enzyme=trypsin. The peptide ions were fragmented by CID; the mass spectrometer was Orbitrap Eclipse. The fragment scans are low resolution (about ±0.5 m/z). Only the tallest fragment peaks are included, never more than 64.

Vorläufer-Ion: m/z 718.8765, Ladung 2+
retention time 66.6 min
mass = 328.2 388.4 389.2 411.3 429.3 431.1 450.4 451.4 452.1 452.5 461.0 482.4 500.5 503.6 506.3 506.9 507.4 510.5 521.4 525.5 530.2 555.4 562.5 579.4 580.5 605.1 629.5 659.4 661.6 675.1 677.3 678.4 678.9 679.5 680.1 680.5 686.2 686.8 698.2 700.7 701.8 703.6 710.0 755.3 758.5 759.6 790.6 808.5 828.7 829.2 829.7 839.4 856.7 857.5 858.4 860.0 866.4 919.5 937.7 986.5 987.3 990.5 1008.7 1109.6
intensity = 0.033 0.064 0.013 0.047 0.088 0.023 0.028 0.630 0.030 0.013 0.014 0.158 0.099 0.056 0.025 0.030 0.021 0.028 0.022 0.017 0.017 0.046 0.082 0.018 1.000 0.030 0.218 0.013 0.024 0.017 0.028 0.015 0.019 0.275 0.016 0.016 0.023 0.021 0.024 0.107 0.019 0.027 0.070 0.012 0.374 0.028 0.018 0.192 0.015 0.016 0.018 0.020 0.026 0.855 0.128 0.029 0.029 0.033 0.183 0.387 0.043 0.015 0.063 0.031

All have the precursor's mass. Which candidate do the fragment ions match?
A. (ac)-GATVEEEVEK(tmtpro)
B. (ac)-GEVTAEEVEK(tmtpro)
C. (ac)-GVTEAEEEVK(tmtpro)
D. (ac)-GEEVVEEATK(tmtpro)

Candidate B, (ac)-GEVTAEEVEK(tmtpro). In terms of matched b and y ions, the counts are 10 for A, 16 for B, 10 for C and 3 for D.

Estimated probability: 99%
Interpreted peaks: 328.2 b3; 411.3 b4-H2O; 429.3 b4; 451.4 y1; 482.4 b5-H2O; 500.5 b5; 555.4 y7++; 562.5 y2-H2O; 580.5 y2; 605.1 y8++; 629.5 b6; 661.6 y3-H2O; 679.5 y3; 710.0 prec-H2O++; 758.5 b7; 759.6 b7 M+1; 808.5 y4; 857.5 b8; 858.4 b8 M+1; 919.5 y5-H2O; 937.7 y5; 986.5 b9; 1008.7 y6